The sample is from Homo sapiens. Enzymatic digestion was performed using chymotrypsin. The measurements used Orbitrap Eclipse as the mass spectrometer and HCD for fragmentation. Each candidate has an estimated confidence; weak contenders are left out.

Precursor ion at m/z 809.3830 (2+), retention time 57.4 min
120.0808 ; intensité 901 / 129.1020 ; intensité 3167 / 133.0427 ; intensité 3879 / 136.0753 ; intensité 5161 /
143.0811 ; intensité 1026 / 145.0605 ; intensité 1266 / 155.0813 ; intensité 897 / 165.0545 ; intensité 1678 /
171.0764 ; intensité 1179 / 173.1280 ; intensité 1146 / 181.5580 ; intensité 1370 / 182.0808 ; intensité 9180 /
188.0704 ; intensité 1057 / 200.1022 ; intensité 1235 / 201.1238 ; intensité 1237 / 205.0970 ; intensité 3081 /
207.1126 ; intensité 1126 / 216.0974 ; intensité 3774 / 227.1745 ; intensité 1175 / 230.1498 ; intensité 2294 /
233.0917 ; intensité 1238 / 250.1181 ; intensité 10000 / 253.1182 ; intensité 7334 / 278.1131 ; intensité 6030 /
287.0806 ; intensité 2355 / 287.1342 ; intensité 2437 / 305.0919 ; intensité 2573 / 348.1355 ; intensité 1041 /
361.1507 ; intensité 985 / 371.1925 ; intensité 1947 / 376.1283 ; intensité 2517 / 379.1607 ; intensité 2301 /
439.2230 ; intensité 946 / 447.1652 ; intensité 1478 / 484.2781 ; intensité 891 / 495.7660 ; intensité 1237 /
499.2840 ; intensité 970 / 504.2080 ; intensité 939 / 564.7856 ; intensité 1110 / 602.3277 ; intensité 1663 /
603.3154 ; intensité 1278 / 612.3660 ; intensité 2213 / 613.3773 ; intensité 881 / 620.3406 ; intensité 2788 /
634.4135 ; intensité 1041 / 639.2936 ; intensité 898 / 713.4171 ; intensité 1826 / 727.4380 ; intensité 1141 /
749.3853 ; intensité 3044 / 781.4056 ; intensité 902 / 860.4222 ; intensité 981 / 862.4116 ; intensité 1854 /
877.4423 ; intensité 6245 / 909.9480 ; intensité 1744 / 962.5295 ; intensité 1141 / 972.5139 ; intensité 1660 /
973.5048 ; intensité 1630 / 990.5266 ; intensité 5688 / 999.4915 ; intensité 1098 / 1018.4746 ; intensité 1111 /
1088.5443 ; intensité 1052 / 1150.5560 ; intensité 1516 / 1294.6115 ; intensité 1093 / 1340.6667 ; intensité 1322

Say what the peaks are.
182.0808: y1 +Y, 253.1182: y2 +A, 278.1131: b2 +NY, 379.1607: b3 +T, 620.3406: b5 +KI, 749.3853: b6 +E, 877.4423: b7 +Q, 439.2230: b7²⁺, 990.5266: b8 +L, 495.7660: b8²⁺, 1150.5560: b9 +C[Carbamidomethyl], 1294.6115: b11 +SG, 361.1507: b3-H2O, 602.3277: b5-H2O, 603.3154: b5-NH3, 860.4222: b7-NH3, 972.5139: b8-H2O, 973.5048: b8-NH3, 639.2936: b11-NH3²⁺, 250.1181: a2, 962.5295: a8, 143.0811: int. AA, 145.0605: int. SG, 200.1022: int. GAA, 216.0974: int. SGA, 230.1498: int. TK, 287.0806: int. C[Carbamidomethyl]SG-H2O, 287.1342: int. SGAA, 305.0919: int. C[Carbamidomethyl]SG, 371.1925: int. IEQ, 376.1283: int. C[Carbamidomethyl]SGA, 484.2781: int. IEQL, 499.2840: int. KIEQ, 133.0427: imm. C(cam), 136.0753: imm. Y

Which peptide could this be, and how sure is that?
NYTKIEQLC[Carbamidomethyl]SGAAY (prob. 99%)

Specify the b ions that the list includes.
b2, b3, b5, b6, b7, b8, b9 and b11.

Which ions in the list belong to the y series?
y1 and y2.